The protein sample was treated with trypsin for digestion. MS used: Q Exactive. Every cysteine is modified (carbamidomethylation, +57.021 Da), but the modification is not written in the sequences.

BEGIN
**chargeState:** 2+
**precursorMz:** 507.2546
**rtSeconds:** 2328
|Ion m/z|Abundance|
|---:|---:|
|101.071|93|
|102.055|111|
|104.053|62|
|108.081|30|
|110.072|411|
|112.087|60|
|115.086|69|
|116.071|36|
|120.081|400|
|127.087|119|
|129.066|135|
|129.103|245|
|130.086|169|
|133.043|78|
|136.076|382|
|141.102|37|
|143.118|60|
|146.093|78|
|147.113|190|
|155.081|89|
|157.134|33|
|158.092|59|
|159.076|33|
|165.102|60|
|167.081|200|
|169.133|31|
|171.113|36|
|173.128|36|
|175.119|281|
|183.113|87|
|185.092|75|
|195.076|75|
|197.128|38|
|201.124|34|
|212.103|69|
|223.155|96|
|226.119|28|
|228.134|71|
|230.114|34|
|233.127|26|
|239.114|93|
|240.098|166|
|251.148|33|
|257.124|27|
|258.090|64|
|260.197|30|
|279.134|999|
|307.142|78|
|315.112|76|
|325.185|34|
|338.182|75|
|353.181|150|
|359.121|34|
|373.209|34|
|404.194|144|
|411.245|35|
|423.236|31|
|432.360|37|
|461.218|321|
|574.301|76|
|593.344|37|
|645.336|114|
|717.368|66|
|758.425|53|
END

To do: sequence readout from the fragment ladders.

A neutral mass of 1012.495 Da follows from the precursor at m/z 507.2546 with charge 2+.

y ions read from the C-terminal end; the starting point is water plus a proton (19.018):
y1 147.113: +128.095 = K
y2 307.142: +160.029 = C(+57.02)
y3 404.194: +97.052 = P
y4 461.218: +57.024 = G
y5 574.301: +113.083 = L/I
MH+ exceeds the last y ion by 439.20, corresponding to an unassigned stretch

Stepping through the b ions from the N-terminus, beginning from a proton (1.007):
b(n) 240.098: +239.091 = an unassigned stretch
b(n) 353.181: +113.083 = L/I

Between the cleavages of b 353.181 and y 574.301, by the precursor mass: 87.03 = S

These singly charged ions give only part of the sequence: <gap 239.091>LSLGPCK. Read L as L or I.

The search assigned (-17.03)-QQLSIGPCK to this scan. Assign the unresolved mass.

- (-17.03)-QQ: calculated 239.091, observed 239.091
Peptide mass: 1012.501 Da (calculated).

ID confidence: 0.90
Fragment annotation: [(101.07, "Imm-Q"), (129.10, "y1-18"), (130.09, "y1-17"), (133.04, "Imm-C(cam)"), (147.11, "y1"), (212.10, "a2"), (240.10, "b2"), (307.14, "y2"), (325.19, "a3"), (353.18, "b3"), (404.19, "y3"), (461.22, "y4"), (574.30, "y5")]